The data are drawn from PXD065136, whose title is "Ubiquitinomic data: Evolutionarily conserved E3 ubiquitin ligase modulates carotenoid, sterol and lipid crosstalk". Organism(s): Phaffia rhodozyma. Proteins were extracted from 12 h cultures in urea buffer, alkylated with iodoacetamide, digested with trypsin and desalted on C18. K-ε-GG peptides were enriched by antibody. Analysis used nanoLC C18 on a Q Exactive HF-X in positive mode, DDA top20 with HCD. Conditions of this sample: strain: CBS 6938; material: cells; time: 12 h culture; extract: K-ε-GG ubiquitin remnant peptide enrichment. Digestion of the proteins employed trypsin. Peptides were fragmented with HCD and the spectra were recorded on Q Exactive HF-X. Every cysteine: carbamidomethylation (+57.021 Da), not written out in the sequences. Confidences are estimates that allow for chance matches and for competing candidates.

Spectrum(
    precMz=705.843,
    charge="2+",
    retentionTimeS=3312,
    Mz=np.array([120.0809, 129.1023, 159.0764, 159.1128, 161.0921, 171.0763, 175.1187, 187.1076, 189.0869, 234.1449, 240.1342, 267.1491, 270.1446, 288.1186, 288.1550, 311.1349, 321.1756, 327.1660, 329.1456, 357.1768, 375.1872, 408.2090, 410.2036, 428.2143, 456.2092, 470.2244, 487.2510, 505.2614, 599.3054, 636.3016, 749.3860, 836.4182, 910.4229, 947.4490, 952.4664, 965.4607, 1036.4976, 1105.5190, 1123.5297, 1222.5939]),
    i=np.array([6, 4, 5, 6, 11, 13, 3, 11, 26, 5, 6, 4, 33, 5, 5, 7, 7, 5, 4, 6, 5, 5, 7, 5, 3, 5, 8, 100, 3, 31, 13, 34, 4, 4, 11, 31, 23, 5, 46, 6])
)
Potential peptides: {"TSVSAESLMPSSSK": "99%"}
Modified residues: none; Formula: C57H99N15O24S; Share of listed intensity explained: 88%; Backbone bonds with an ion: 11 of 13; Protein: cAMP-dependent protein kinase regulatory subunit (A0A0F7STA5); Location: 170-183; Precursor neutral mass: 1409.671 Da
Explained peaks:
234.1449,y_2
321.1756,y_3
408.2090,y_4
505.2614,y_5
636.3016,y_6
749.3860,y_7
836.4182,y_8
965.4607,y_9
1036.4976,y_10
1123.5297,y_11
1222.5939,y_12
189.0869,b_2
288.1550,b_3
375.1872,b_4
129.1023,y_1-H2O
487.2510,y_5-H2O
410.2036,y_8-NH3²⁺
947.4490,y_9-H2O
1105.5190,y_11-H2O
171.0763,b_2-H2O
270.1446,b_3-H2O
357.1768,b_4-H2O
428.2143,b_5-H2O
161.0921,a_2
159.0764,int. SA
159.1128,int. SV-CO
187.1076,int. SV
288.1186,int. SAE